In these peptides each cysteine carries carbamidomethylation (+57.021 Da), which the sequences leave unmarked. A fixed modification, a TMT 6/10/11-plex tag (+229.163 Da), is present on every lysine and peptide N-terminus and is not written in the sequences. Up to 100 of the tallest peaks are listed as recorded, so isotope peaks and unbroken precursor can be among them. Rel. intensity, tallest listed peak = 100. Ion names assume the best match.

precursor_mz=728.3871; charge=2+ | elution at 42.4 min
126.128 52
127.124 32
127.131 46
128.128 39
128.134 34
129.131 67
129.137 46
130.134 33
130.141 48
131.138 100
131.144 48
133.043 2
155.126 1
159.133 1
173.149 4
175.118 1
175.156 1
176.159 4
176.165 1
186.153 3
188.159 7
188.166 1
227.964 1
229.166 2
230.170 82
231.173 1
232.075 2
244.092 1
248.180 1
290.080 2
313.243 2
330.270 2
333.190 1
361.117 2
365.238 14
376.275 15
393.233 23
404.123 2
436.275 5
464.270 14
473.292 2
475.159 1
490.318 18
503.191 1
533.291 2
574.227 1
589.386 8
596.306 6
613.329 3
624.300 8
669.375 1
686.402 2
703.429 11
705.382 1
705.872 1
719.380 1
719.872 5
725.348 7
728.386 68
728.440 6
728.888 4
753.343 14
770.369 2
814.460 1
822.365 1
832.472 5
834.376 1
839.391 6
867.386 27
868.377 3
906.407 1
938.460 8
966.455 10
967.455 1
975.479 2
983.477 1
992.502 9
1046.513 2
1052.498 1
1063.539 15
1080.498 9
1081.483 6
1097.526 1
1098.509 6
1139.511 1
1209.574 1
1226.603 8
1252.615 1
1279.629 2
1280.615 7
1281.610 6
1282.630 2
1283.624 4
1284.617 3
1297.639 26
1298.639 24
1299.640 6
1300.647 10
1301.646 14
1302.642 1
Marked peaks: reporter ion at 126.13; reporter ion at 127.12; reporter ion at 127.13; reporter ion at 128.13; reporter ion at 128.13; reporter ion at 129.13; reporter ion at 129.14; reporter ion at 130.13; reporter ion at 130.14; reporter ion at 131.14; reporter ion at 131.14; Imm-C(cam) at 133.04; whole tag at 230.17; whole tag isotope at 231.17; internal AC at 232.08; internal EN at 244.09; internal CE at 290.08; internal ACE at 361.12; a1 at 365.24; y1 at 376.28; b1 at 393.23; internal CEN at 404.12; a2 at 436.28; b2 at 464.27; y2-NH3 at 473.29; internal ACEN at 475.16; y2 at 490.32; internal CENV at 503.19; y3 at 589.39; a3 at 596.31; b3 at 624.30; y4-NH3 at 686.40; y4 at 703.43; precursor-H2O++ at 719.38; precursor-NH3++ at 719.87; a4 at 725.35; precursor++ at 728.39; precursor++ isotope at 728.89; b4 at 753.34; y5-H2O at 814.46; y5 at 832.47; a5 at 839.39; b5 at 867.39; a6 at 938.46; b6 at 966.46; b6 isotope at 967.46; y6-NH3 at 975.48; y6 at 992.50; y7-NH3 at 1046.51; a7 at 1052.50; y7 at 1063.54; b7 at 1080.50
Ranking:
1. YACENVNK: almost certain
Formula: C57[13C]8H104N14[15N]2O19S | Explained intensity: 84% | Cleavages seen: 7 of 7 | Observed mass: 1454.760 Da | Order not shown by the fragments: none

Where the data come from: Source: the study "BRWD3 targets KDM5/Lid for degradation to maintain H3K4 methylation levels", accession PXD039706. Source species: Drosophila melanogaster. The sample: material: embryos; time: 18-24 h after egg laying; extract: anti-HA immunoprecipitation; mixed conditions: BRWD3-HA IP and Oregon-R control IP, 3 replicates each. Proteins were subjected to digestion with trypsin. Which instrument and fragmentation? Orbitrap Fusion and HCD.